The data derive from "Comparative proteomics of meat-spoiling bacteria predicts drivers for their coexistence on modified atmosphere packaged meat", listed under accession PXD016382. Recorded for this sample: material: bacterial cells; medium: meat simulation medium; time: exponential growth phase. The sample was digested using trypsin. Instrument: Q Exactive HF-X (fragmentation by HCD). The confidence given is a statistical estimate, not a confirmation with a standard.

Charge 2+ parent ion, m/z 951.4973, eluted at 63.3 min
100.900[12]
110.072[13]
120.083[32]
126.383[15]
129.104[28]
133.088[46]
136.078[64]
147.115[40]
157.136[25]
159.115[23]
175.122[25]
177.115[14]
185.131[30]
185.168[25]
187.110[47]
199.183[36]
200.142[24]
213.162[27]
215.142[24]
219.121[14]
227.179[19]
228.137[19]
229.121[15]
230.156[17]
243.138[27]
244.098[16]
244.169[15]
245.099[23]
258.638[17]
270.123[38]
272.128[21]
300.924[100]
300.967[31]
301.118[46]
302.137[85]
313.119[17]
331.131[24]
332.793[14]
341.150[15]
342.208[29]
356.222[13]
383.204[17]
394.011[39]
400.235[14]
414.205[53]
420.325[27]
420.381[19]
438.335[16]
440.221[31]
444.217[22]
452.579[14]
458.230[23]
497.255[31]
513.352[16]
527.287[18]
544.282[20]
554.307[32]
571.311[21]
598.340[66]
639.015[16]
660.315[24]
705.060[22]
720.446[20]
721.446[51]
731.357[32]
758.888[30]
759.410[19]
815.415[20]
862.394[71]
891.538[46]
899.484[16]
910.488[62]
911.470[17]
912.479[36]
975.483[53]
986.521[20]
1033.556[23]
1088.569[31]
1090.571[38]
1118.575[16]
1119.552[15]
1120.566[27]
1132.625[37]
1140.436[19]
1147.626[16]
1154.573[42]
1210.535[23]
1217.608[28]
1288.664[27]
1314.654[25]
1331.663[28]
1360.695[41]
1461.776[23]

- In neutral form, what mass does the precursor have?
  With 1.00728 as the proton mass, (m/z − 1.00728) × 2 = 1900.980 Da.

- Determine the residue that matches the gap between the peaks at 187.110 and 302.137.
  The spacing of 115.027 matches aspartate (D), whose residue mass is 115.027.

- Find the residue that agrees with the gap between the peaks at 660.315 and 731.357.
  The gap equals 71.042 and corresponds to alanine (A), which has a residue mass of 71.037.

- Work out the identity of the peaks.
  b3+	302.137
y7+	862.394
Y immonium	136.078
y8+	975.483
int GINE	414.205
b2+	187.110
b11-NH3+	1154.573
y2+	270.123
y6+	731.357
y9+	1088.569
b5-H2O+	440.221
y4+	497.255
y11+	1331.663
y10+	1217.608
y11-NH3+	1314.654
y5+	660.315
b5+	458.230
a2+	159.115
b6+	571.311
int DVG	272.128
y3+	383.204
H immonium	110.072
int ELI	356.222

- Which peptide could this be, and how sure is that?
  {"SVDVGINELIMAYNLHN": "90%"}